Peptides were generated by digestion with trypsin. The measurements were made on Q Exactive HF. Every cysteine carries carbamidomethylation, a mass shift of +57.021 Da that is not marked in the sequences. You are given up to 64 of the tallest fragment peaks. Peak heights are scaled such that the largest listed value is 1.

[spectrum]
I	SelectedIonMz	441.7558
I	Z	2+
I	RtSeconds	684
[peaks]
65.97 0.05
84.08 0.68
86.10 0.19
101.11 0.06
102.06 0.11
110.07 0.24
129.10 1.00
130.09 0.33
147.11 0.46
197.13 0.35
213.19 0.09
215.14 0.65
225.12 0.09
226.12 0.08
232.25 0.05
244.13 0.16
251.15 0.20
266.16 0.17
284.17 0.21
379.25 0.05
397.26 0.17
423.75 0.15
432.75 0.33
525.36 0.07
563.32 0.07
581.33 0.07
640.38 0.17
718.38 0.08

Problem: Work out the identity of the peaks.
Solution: 129.10 [y1-H2O+]; 84.08 [imm. K-NH3]; 215.14 [a2+]; 147.11 [y1+]; 432.75 [prec-H2O++]; 130.09 [y1-NH3+]; 110.07 [imm. H]; 284.17 [y2+]; 251.15 [internal LH]; 86.10 [imm. L/I]; 397.26 [y3+]; 640.38 [y5+]; 266.16 [y2-H2O+]; 244.13 [internal DK]; 102.06 [a1+]; 225.12 [b2-H2O+]; 718.38 [b6-H2O+]; 581.33 [b5-H2O+]; 525.36 [y4+]; 101.11 [imm. K]

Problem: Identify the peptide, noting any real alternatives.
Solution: ELDKLHK
Posterior probability: 99%
Other contenders: none found

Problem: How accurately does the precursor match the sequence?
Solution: The calculated value is m/z 441.7558, and the resulting error is 0.0 ppm.

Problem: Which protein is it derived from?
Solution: Small ribosomal subunit protein uS2 (rpsB, A0A147EVH8, Microbacterium testaceum), residues 141 to 147; it is shared, with other genes numbering 1.

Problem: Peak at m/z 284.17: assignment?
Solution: m/z 284.17 is assigned as y2+, that is, the last 2 residues (HK), charge 1+.